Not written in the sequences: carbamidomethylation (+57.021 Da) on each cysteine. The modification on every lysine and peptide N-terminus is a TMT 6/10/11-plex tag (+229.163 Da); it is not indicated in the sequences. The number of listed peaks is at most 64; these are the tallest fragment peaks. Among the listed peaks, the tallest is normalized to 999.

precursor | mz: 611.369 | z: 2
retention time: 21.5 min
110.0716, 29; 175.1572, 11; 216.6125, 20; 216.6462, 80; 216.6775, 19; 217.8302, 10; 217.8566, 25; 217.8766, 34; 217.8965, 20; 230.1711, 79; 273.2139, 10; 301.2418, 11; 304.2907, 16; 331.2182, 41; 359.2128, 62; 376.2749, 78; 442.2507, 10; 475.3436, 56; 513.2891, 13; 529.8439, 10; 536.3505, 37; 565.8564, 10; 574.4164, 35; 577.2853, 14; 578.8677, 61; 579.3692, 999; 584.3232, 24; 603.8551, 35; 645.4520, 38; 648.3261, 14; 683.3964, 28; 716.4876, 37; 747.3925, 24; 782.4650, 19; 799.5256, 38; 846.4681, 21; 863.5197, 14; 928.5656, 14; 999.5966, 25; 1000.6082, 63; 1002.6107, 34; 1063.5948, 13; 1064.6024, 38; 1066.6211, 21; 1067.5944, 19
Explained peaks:
376.27: y1 +K
475.34: y2 +V
574.42: y3 +V
645.45: y4 +A
716.49: y5 +A
863.52: y6 +M[Oxidation]
359.21: b1 +E
577.29: b3 +M[Oxidation]A
648.33: b4 +A
747.39: b5 +V
846.47: b6 +V
799.53: y6-CH4SO
442.25: b2-CH4SO
513.29: b3-CH4SO
584.32: b4-CH4SO
683.40: b5-CH4SO
782.47: b6-CH4SO
331.22: a1
579.37: precursor-CH4SO++
230.17: whole tag
Proposed peptide: EM[Oxidation]AAVVK
How sure: confident, 99%
Elemental formula: C48[13C]8H98N10[15N]2O15S | Explained intensity: 71% | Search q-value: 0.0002 | Protein's organism: Rattus norvegicus | Residues whose order the peaks leave open: none

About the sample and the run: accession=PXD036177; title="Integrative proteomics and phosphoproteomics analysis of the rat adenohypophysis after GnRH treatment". Taxonomy: Rattus norvegicus. Experimental condition: material: adenohypophysis; multiplexed conditions: negative control and GnRH (gonadorelin) treated. The protease here was trypsin. Instrument: Q Exactive HF, HCD.